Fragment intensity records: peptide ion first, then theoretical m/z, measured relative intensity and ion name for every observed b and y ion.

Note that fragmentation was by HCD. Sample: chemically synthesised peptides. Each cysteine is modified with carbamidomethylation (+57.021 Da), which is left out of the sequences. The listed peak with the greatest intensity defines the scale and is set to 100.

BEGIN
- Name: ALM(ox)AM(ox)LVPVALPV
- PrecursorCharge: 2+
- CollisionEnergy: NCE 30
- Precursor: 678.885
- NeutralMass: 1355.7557
m/z        rel_int    label
================================
215.139    100        y2+
328.223    4          y3+
332.164    3          b3+
403.201    2          b4+
550.236    4          b5+
595.381    3          y6+
663.320    9          b6+
762.389    21         b7+
859.442    1          b8+
958.510    2          b9+
1029.547   4          b10+
1142.631   4          b11+
END

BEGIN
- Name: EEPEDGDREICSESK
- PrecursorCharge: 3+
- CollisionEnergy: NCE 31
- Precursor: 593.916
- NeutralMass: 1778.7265
m/z        rel_int    label
================================
147.113    19         y1+
234.145    26         y2+
259.092    11         b2+
363.187    2          y3+
450.219    4          y4+
504.743    4          y8++
562.256    4          y9++
590.767    29         y10++
610.250    7          y5+
648.280    48         y11++
712.802    45         y12++
761.328    100        y13++
852.377    2          y7+
1295.553   2          y11+
END

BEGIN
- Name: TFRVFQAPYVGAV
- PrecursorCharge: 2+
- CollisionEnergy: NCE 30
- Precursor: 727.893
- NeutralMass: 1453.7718
m/z        rel_int    label
================================
118.086    28         y1+
189.123    27         y2+
246.145    17         y3+
249.123    1          b2+
345.213    18         y4+
390.214    3          b6++
405.224    7          b3+
425.732    21         b7++
474.259    52         b8++
504.293    6          b4+
508.277    1          y5+
555.790    24         b9++
605.329    36         y6+
633.835    24         b11++
651.361    9          b5+
669.354    5          b12++
676.366    7          y7+
677.369    2          y12++
779.420    33         b6+
850.457    100        b7+
947.510    3          b8+
1110.573   69         b9+
1206.663   2          y11+
1209.641   38         b10+
1266.663   20         b11+
1337.700   6          b12+
END

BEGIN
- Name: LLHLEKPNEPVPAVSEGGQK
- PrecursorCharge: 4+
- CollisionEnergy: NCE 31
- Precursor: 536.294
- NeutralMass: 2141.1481
m/z        rel_int    label
================================
147.113    7          y1+
227.175    3          b2+
275.171    2          y2+
303.148    9          y6++
332.193    5          y3+
352.682    3          y7++
364.234    19         b3+
389.214    42         y4+
391.221    6          b10+++
436.727    17         y9++
477.318    6          b4+
518.257    22         y5+
537.801    9          b9++
542.307    1          b15+++
586.327    23         b10++
604.328    1          b17+++
605.289    100        y6+
635.861    78         b11++
684.388    4          b12++
704.357    25         y7+
719.906    36         b13++
734.456    2          b6+
769.440    3          b14++
775.394    10         y8+
872.447    7          y9+
1074.594   3          b9+
1270.715   5          b11+
END

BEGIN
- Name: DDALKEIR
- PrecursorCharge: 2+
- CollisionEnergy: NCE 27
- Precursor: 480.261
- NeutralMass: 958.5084
m/z        rel_int    label
================================
175.119    15         y1+
231.061    37         b2+
273.174    7          y4++
288.203    24         y2+
302.098    78         b3+
329.716    17         y5++
365.235    99         y6++
415.182    10         b4+
417.246    47         y3+
422.748    67         y7++
543.277    2          b5+
545.341    100        y4+
658.425    41         y5+
672.320    10         b6+
729.462    16         y6+
785.404    4          b7+
END

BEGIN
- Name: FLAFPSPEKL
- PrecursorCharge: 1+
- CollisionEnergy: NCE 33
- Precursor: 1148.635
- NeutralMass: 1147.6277
m/z        rel_int    label
================================
260.197    40         y2+
261.160    52         b2+
332.197    64         b3+
389.239    5          y3+
479.265    5          b4+
486.292    100        y4+
573.324    18         y5+
663.350    2          b6+
670.377    96         y6+
817.445    30         y7+
888.483    13         y8+
1001.567   3          y9+
1017.540   2          b9+
END

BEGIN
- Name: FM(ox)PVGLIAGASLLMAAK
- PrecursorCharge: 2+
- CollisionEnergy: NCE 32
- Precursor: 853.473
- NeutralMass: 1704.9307
m/z        rel_int    label
================================
147.113    8          y1+
218.150    7          y2+
289.187    14         y3+
295.111    78         b2+
392.164    4          b3+
420.228    23         y4+
491.232    11         b4+
533.312    17         y5+
548.254    6          b5+
646.396    8          y6+
661.338    8          b6+
706.421    29         y15++
733.428    17         y7+
774.422    5          b7+
804.465    11         y8+
845.459    2          b8+
861.486    65         y9+
932.523    100        y10+
1045.607   64         y11+
1158.692   13         y12+
1215.713   79         y13+
1314.781   9          y14+
1411.834   84         y15+
END

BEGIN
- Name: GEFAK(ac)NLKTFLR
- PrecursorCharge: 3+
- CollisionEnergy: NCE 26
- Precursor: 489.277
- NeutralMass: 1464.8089
m/z        rel_int    label
================================
175.119    1          y1+
187.071    14         b2+
334.140    2          b3+
435.271    2          y3+
446.274    4          y7++
531.327    22         y8++
536.319    6          y4+
566.846    42         y9++
640.380    100        y10++
664.414    3          y5+
777.498    2          y6+
891.541    4          y7+
END

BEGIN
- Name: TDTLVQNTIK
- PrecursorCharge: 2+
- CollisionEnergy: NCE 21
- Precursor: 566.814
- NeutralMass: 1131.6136
m/z        rel_int    label
================================
147.113    11         y1+
217.082    50         b2+
260.197    5          y2+
318.130    34         b3+
361.245    4          y3+
431.214    27         b4+
458.777    35         y8++
475.287    18         y4+
516.290    3          y9++
530.282    22         b5+
603.346    71         y5+
658.341    5          b6+
702.414    100        y6+
815.499    40         y7+
873.431    3          b8+
916.546    61         y8+
986.515    3          b9+
1031.573   5          y9+
END

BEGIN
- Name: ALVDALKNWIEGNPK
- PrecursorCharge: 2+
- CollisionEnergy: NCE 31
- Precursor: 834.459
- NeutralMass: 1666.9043
m/z        rel_int    label
================================
147.113    8          y1+
185.128    47         b2+
244.166    38         y2+
284.197    11         b3+
399.224    22         b4+
415.230    28         y4+
470.261    22         b5+
543.291    7          y9++
544.273    36         y5+
583.345    8          b6+
599.833    8          y10++
635.351    6          y11++
657.357    33         y6+
692.865    17         y12++
742.399    19         y13++
798.941    6          y14++
825.483    18         b8+
843.436    100        y7+
1085.574   66         y9+
1198.658   34         y10+
1253.689   8          b11+
1269.695   22         y11+
1384.722   35         y12+
END

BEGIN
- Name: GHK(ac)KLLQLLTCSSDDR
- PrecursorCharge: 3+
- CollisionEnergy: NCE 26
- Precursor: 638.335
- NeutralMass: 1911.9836
m/z        rel_int    label
================================
175.119    7          y1+
195.088    8          b2+
290.146    9          y2+
303.690    1          b5++
360.232    6          b6++
370.137    6          y6++
420.661    13         y7++
424.261    18         b7++
477.203    5          y8++
480.803    52         b8++
492.205    8          y4+
533.745    2          y9++
537.345    47         b9++
579.237    24         y5+
587.869    13         b10++
606.372    9          b5+
667.884    5          b11++
719.456    10         b6+
739.268    41         y6+
812.430    7          b14++
840.315    100        y7+
847.515    8          b7+
859.959    9          y14++
953.399    39         y8+
960.599    11         b8+
1066.483   20         y9+
1073.683   7          b9+
1194.542   2          y10+
END